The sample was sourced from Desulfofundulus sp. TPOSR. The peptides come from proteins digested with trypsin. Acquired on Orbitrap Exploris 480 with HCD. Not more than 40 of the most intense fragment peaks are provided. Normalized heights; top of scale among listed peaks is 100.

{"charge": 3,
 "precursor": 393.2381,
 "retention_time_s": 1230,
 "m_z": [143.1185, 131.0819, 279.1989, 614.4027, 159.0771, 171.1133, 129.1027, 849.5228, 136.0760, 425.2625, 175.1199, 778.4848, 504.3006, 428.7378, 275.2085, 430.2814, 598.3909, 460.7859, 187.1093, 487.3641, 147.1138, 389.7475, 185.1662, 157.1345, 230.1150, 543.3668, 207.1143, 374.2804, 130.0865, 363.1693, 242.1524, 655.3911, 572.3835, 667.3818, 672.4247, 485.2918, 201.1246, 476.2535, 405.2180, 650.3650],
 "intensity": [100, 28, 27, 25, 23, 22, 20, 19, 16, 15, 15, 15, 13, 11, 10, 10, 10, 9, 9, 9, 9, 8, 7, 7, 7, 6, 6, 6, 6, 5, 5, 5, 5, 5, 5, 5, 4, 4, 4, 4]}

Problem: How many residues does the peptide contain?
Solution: Residues: 11.

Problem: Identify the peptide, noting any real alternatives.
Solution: GLSAAYQLVKK [confident]

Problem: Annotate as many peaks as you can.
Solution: 143.1185 a2, 131.0819 int SA-CO, 159.0771 int SA, 171.1133 b2, 129.1027 y1-H2O, 849.5228 y7, 136.0760 imm Y, 425.2625 y7 2+, 778.4848 y6, 504.3006 y9 2+, 275.2085 y2, 598.3909 y5-NH3, 460.7859 y8 2+, 487.3641 y4, 147.1138 y1, 389.7475 y6 2+, 230.1150 int SAA, 374.2804 y3, 130.0865 y1-NH3, 363.1693 int AYQ, 242.1524 int QL, 201.1246 int LS, 476.2535 int AYQL, 405.2180 int YQL

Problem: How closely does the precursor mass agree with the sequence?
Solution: Compared with the calculated m/z (393.2362), the error amounts to +4.9 ppm.

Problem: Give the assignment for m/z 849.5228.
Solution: Identity of m/z 849.5228: y7 - the last 7 residues (AYQLVKK), charge 1+.